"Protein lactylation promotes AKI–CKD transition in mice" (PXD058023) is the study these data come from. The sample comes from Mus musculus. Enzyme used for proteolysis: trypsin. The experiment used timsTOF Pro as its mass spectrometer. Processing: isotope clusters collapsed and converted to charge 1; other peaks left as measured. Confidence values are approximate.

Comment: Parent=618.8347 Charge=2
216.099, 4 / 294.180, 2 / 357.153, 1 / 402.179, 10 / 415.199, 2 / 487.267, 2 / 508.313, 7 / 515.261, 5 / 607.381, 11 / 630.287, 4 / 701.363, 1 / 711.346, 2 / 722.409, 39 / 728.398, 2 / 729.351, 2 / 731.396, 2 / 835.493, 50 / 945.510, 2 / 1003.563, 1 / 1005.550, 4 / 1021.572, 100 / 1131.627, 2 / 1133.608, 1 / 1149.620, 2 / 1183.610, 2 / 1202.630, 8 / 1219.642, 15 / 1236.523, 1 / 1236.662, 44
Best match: SQWLDVK(hib)FK [strong, 90%]
Molecular formula: C59H89N13O16
Calculated mass: 1235.6550 Da
Mass error: -0.1 ppm
Explained intensity: 89%
Backbone bonds with an ion: 7 of 8
Organism: Mus musculus
Measured neutral mass: 1235.655 Da
Stretches of unproven order: F8-K9
Peak assignments: 216.10 is b2, 294.18 is y2, 402.18 is b3, 415.20 is int WLD, 487.27 is a4, 508.31 is y3, 515.26 is b4, 607.38 is y4, 630.29 is b5, 701.36 is a6, 711.35 is b6-H2O, 722.41 is y5, 729.35 is b6, 835.49 is y6, 1003.56 is y7-H2O, 1021.57 is y7, 1131.63 is y8-H2O, 1149.62 is y8, 1236.66 is prec